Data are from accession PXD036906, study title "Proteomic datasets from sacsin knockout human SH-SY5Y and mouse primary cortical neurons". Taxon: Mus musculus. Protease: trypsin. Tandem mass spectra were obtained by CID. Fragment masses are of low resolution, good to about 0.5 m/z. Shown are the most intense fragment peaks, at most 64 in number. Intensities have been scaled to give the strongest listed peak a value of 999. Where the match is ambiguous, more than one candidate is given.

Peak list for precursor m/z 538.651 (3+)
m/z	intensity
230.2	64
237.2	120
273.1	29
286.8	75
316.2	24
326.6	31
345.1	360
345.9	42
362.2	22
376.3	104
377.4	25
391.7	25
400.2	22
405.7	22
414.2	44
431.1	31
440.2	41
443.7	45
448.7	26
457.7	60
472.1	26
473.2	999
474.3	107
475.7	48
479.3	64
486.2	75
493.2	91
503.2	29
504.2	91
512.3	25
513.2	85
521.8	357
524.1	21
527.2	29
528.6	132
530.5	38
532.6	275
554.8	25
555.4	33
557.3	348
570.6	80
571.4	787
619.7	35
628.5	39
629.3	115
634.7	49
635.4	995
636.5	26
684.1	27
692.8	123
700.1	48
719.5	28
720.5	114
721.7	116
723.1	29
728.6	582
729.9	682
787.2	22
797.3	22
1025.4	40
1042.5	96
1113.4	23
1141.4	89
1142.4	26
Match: (tmt)-DARPASSAGVPK(tmt) 98%
PTMs: a TMT 6/10/11-plex tag on the N-terminus and a TMT 6/10/11-plex tag on K12; Elemental formula: C64[13C]8H122N18[15N]2O21; Matched intensity: 55%; Bond coverage: 6 of 11; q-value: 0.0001; Source protein: Tetratricopeptide repeat protein 9A (Ttc9, Q3V038); Protein positions: 97-108; Observed mass: 1612.931 Da; Order taken from the database: A2-S6, G9-V10
Fragment assignments: y2^2 = 237.2, b1 = 345.1, y1 = 376.3, y1 iso1 = 377.4, b6^2 = 414.2, b7^2 = 457.7, y2 or y8^2 = 473.2, b8^2 = 493.2, y9^2 or b9^2 = 521.8, prec-H2O^3 = 532.6, b10^2 = 571.4, y4 = 629.3, y11^2 = 635.4, y9 or b9 = 1042.5, b10 = 1141.4, b10 iso1 = 1142.4